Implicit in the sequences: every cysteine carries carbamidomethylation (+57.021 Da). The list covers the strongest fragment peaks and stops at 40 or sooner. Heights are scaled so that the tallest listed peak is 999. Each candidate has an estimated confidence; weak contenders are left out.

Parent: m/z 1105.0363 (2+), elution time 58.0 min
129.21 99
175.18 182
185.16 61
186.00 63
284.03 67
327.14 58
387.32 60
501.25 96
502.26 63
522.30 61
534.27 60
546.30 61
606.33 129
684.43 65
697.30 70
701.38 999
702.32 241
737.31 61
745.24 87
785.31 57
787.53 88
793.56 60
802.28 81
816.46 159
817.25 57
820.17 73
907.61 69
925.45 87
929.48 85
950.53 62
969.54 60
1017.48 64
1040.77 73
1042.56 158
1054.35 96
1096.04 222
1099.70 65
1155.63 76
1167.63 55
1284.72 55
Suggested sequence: KSTSSDMTSEILLDPAQTER
Estimated probability: 99%
Calculated mass: 2208.0580 Da
Precursor mass error: +0.0 ppm
Explained intensity: 64%
Peaks accounted for:
129.21 99 unknown
175.18 182 y1
185.16 61 unknown
186.00 63 unknown
284.03 67 unknown
327.14 58 unknown
387.32 60 unknown
501.25 96 unknown
502.26 63 unknown
522.30 61 unknown
534.27 60 unknown
546.30 61 unknown
606.33 129 b6
684.43 65 y6-NH3
697.30 70 unknown
701.38 999 y6
702.32 241 y6 isotope
737.31 61 b7
745.24 87 unknown
785.31 57 unknown
787.53 88 unknown
793.56 60 y14-H2O^2+
802.28 81 y14^2+
816.46 159 y7
817.25 57 unknown
820.17 73 unknown
907.61 69 unknown
925.45 87 b9
929.48 85 y8
950.53 62 unknown
969.54 60 unknown
1017.48 64 unknown
1040.77 73 unknown
1042.56 158 y9
1054.35 96 b10
1096.04 222 p-H2O^2+
1099.70 65 unknown
1155.63 76 y10
1167.63 55 b11
1284.72 55 y11

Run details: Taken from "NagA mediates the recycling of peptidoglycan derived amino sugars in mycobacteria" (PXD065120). The sample was prepared from Mycolicibacterium smegmatis. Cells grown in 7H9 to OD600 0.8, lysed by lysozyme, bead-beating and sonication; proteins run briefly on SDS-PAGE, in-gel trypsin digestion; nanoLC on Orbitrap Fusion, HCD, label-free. Experimental condition: material: whole cells; medium: Middlebrook 7H9; time: mid-exponential phase (OD600 0.8); genotype: wild type. Digested with trypsin. The instrument used was Orbitrap Fusion. Low-resolution MS/MS; allow 0.5 m/z on fragment masses.